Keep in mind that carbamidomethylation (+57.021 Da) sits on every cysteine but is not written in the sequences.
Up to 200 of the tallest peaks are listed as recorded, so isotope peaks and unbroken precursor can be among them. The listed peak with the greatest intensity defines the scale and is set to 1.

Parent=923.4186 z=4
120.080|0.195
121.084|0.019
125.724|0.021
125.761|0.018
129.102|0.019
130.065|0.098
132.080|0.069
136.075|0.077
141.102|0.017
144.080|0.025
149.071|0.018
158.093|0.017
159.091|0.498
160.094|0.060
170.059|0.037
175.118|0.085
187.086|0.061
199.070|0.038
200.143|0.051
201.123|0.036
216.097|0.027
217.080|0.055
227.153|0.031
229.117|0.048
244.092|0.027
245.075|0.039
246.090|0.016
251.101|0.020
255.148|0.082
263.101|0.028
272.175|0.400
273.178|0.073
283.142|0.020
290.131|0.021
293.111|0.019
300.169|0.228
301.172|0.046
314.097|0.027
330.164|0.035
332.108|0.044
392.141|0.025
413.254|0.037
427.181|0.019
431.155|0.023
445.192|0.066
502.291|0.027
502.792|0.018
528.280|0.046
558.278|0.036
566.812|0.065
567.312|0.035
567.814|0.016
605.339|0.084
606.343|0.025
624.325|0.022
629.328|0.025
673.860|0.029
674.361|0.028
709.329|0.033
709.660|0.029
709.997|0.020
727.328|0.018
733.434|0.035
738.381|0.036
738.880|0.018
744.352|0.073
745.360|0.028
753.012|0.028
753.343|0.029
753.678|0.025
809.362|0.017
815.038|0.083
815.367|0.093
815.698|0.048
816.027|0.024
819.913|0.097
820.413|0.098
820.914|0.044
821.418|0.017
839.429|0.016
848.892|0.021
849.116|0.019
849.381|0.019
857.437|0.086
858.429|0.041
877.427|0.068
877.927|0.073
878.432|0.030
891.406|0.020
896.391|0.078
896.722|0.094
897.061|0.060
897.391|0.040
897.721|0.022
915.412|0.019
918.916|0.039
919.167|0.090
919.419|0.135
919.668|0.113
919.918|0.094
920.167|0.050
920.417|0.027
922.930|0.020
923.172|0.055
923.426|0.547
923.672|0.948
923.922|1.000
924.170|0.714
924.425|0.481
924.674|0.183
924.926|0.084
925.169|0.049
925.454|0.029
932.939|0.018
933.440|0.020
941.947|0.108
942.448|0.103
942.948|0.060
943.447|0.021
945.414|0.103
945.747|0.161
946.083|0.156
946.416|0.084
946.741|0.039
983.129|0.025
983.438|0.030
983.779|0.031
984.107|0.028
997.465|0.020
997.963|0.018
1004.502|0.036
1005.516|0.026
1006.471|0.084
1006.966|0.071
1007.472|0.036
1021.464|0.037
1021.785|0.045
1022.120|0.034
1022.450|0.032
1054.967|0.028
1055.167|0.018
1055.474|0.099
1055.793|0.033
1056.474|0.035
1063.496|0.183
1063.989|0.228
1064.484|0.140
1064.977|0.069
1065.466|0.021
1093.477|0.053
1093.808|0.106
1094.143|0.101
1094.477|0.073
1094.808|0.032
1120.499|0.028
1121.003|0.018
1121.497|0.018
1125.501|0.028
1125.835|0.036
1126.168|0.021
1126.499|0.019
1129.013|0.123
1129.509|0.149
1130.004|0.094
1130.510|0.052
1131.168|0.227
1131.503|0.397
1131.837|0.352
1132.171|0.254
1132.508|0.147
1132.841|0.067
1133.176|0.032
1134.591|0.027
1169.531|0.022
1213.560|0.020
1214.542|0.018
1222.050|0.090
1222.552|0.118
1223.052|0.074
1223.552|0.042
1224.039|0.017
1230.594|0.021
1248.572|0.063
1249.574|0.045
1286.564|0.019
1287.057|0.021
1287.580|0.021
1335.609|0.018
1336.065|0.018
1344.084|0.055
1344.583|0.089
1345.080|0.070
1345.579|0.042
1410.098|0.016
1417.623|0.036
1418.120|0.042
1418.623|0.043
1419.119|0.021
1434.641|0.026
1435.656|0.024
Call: WILDTDIFN(deam)EWMNEEDYEVDENRKPVSFR
ID confidence: confident
PTMs: deamidation on N9; Precursor error: -4.5 ppm; Share of listed intensity explained: 81%; Backbone bonds with an ion: 23 of 28; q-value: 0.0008; Protein's organism: Homo sapiens
Fragment matches:
120.080  immonium F
121.084  immonium F 13C
136.075  immonium Y
158.093  y1-NH3
159.091  immonium W
160.094  immonium W 13C
175.118  y1
199.070  int DT-H2O
201.123  int LD-CO
216.097  int NE-CO
217.080  int DT
229.117  int LD
244.092  int NE
245.075  int N(deam)E
246.090  int MN
263.101  int FN(deam)
272.175  a2
273.178  a2 13C
293.111  int YE
300.169  b2
301.172  b2 13C
314.097  int DTD-H2O
330.164  int LDT
332.108  int DTD
413.254  b3
431.155  int N(deam)EW
445.192  int LDTD
502.291  y8++
502.792  y8++ 13C
528.280  b4
566.812  y9++
567.312  y9++ 13C
567.814  y9++ 13C2
605.339  y5
606.343  y5 13C
624.325  y10++
629.328  b5
673.860  y11++
674.361  y11++ 13C
709.329  y17+++
709.660  y17+++ 13C
709.997  y17+++ 13C2
733.434  y6
738.381  y12++
738.880  y12++ 13C
744.352  b6
745.360  b6 13C
753.012  y18+++
753.343  y18+++ 13C
753.678  y18+++ 13C2
815.038  y19+++
815.367  y19+++ 13C
815.698  y19+++ 13C2
816.027  y19+++ 13C3
819.913  y13++
820.413  y13++ 13C
820.914  y13++ 13C2
821.418  y13++ 13C3
839.429  b7-H2O
857.437  b7
877.427  y14++
877.927  y14++ 13C
878.432  y14++ 13C2
896.391  y21+++
896.722  y21+++ 13C
897.061  y21+++ 13C2
897.391  y21+++ 13C3
918.916  p-H2O++++
919.167  p-NH3++++
919.419  p-NH3++++ 13C
919.668  p-NH3++++ 13C2
919.918  p-NH3++++ 13C3
923.426  p++++
923.672  p++++ 13C
923.922  p++++ 13C2
924.170  p++++ 13C3
932.939  y15-H2O++
933.440  y15-H2O++ 13C
941.947  y15++
942.448  y15++ 13C
942.948  y15++ 13C2
943.447  y15++ 13C3
945.414  y22+++
945.747  y22+++ 13C
946.083  y22+++ 13C2
946.416  y22+++ 13C3
997.465  y16-H2O++
997.963  y16-H2O++ 13C
1004.502  b8
1006.471  y16++
1006.966  y16++ 13C
1007.472  y16++ 13C2
1054.967  y17-NH3++
1063.496  y17++
1063.989  y17++ 13C
1064.484  y17++ 13C2
1064.977  y17++ 13C3
1093.477  y26+++
1093.808  y26+++ 13C
1094.143  y26+++ 13C2
1094.477  y26+++ 13C3
1120.499  y18-NH3++
1121.003  y18-NH3++ 13C
1121.497  y18-NH3++ 13C2
1129.013  y18++
1129.509  y18++ 13C
1130.004  y18++ 13C2
1130.510  y18++ 13C3
1131.168  y27+++
1131.503  y27+++ 13C
1131.837  y27+++ 13C2
1132.171  y27+++ 13C3
1222.050  y19++
1222.552  y19++ 13C
1223.052  y19++ 13C2
1223.552  y19++ 13C3
1248.572  b10
1249.574  b10 13C
1286.564  y20++
1287.057  y20++ 13C
1344.084  y21++
1344.583  y21++ 13C
1345.080  y21++ 13C2
1345.579  y21++ 13C3
1417.623  y22++
1418.120  y22++ 13C
1418.623  y22++ 13C2
1419.119  y22++ 13C3
1434.641  b11

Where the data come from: Organism(s): Homo sapiens. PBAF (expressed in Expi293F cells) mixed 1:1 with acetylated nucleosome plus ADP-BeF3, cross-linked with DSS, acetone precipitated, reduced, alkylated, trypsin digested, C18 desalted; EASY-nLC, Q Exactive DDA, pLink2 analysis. Digestion enzyme: trypsin. The mass spectrometer used was Q Exactive, with HCD as the fragmentation method.